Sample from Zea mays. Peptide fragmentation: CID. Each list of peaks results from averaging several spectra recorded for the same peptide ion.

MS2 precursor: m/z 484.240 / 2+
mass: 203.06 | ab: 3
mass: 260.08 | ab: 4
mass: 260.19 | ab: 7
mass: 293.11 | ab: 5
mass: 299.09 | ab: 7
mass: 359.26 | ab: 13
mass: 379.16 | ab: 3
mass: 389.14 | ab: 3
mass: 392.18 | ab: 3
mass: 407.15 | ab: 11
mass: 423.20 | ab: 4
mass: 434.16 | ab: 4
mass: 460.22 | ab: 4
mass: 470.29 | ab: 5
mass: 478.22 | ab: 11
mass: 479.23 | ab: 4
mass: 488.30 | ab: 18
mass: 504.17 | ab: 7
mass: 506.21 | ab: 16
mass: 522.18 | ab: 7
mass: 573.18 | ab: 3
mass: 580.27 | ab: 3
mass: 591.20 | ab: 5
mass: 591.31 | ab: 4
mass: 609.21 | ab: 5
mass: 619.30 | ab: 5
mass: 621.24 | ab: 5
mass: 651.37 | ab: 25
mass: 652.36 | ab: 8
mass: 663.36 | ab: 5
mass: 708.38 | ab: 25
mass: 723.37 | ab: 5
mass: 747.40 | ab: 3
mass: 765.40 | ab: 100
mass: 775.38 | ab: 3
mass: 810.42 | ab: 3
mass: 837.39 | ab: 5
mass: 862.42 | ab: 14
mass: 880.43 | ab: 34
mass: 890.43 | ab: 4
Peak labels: y2 = 260.19; y3 = 359.26; y4 = 488.30; y5 = 651.37; y6 = 708.38; y7 = 765.40; y8 = 880.43; b2 = 203.06; b3 = 260.08; b6 = 609.21; y4-18 = 470.29; y7-18 = 747.40; y8-18 = 862.42; b4-18 = 299.09; b6-18 = 591.20; YE internal = 293.11; YEV internal = 392.18; GGYE internal = 407.15; y5 M+1 = 652.36
Leading candidate: SDGGYEVIK
Posterior probability: 99%
Calculated monoisotopic mass: 966.4658 Da
Explained intensity: 73%
Cleavages seen: 7 of 8
Source protein: Glutamine synthetase root isozyme 2 (GLN2, P38560)